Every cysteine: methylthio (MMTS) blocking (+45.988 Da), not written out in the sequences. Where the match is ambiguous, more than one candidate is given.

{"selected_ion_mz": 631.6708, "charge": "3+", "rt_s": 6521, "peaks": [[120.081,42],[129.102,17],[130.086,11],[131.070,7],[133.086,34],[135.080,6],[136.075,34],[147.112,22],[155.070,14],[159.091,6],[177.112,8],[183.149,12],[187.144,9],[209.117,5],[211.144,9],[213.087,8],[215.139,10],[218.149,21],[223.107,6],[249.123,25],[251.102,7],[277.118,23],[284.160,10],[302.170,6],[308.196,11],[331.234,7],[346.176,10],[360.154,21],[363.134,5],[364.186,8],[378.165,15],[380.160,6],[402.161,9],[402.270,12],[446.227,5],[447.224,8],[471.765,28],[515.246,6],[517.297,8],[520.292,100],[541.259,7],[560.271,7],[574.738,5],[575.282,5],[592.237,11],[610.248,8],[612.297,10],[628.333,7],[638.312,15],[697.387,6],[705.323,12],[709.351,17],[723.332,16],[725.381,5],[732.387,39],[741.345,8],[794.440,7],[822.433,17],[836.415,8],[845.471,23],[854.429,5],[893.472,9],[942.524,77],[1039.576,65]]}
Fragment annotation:
m/z 520.292: y(10) 2+
m/z 942.524: y(9)
m/z 1039.576: y(10)
m/z 120.081: imm(F)
m/z 732.387: y(7)
m/z 136.075: imm(Y)
m/z 471.765: y(9) 2+
m/z 249.123: a(2)
m/z 277.118: b(2)
m/z 845.471: y(8)
m/z 147.112: y(1)
m/z 218.149: y(2)
m/z 360.154: b(3)-H2O
m/z 129.102: y(1)-H2O
m/z 723.332: b(6)-H2O
m/z 638.312: internal PPLSQD
m/z 378.165: b(3)
m/z 402.270: y(4)
m/z 183.149: internal LP-CO
m/z 130.086: y(1)-NH3
m/z 308.196: internal LPP
m/z 346.176: internal LSY-H2O
m/z 284.160: internal TLS-H2O
m/z 215.139: internal TL
m/z 612.297: internal PLSQDA
m/z 187.144: internal TL-CO
m/z 211.144: internal LP
m/z 402.161: internal SQDA
m/z 364.186: internal LSY
m/z 517.297: y(5)
m/z 836.415: b(7)-H2O
m/z 741.345: b(6)
m/z 560.271: b(5)-H2O
m/z 628.333: y(6)-NH3
m/z 541.259: internal PLSQD
m/z 331.234: y(3)
m/z 251.102: internal SY
m/z 223.107: internal SY-CO
m/z 302.170: internal TLS
m/z 854.429: b(7)
Match: FETLSYLPPLSQDALAK
Confidence: 99%
Modifications: none
Chemical formula: C88H137N19O27
Calculated monoisotopic mass: 1891.9931 Da
Bonds covered: 12 of 16
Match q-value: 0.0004
Observed mass: 1891.991 Da
Stretches of unproven order: F1-E2, L4-Y6, S11-Q12

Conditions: Taxon: Marchantia polymorpha. Proteolysis: trypsin. Measured on Orbitrap Exploris 480 (HCD).